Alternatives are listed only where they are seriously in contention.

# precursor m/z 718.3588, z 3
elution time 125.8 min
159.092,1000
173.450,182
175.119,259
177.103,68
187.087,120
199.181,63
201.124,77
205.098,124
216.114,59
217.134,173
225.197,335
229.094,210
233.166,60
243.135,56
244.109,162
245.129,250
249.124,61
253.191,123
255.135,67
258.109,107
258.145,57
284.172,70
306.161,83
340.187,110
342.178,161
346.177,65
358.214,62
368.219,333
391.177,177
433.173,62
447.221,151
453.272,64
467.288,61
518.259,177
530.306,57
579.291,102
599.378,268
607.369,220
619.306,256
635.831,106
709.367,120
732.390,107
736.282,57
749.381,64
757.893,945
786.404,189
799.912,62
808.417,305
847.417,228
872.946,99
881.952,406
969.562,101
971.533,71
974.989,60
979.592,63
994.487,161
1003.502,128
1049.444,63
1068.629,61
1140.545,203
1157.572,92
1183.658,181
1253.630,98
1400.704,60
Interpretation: FGWFTPFIGYSQDYLRR
Certainty: very high, 99%
Mods: none
Chemical formula: C105H141N25O25
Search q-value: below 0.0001
Protein's organism: Fusobacterium nucleatum
Observed mass: 2152.055 Da
Order taken from the database: G9-D13, Y14-R16
Identified fragments:
ion	m/z
immonium W	159.092
y1	175.119
a2	177.103
b2-H2O	187.087
b2	205.098
int(GW-CO)	216.114
int(PF-CO)	217.134
int(GW)	244.109
int(PF)	245.129
int(FT)	249.124
int(FTP)	346.177
int(PFI)	358.214
b3	391.177
y9++	579.291
y4	607.369
y10++	635.831
y11++	709.367
y12-NH3++	749.381
y12++	757.893
y13++	808.417
y14-H2O++	872.946
y14++	881.952
y15++	974.989
y16++	1003.502
y9-NH3	1140.545
y9	1157.572
y10-NH3	1253.630
y11-NH3	1400.704
Probably mixed in: EEGYEQIAELFDITAGNEK [z=3] - y4 447.221, y5 518.259, y6 619.306, y7 732.390, b6 736.282, y8 847.417, y9 994.487, b9 1049.444

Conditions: Species: Fusobacterium nucleatum subsp. nucleatum ATCC 23726. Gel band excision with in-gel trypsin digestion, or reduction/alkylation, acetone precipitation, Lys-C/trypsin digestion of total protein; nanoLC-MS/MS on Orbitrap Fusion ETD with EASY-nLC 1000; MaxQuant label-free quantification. Recorded for this sample: strain: ATCC 23726; material: cells; genome: NZ_CP028109.1. Cleaved with trypsin. The measurements used Orbitrap Fusion as the mass spectrometer and HCD for fragmentation.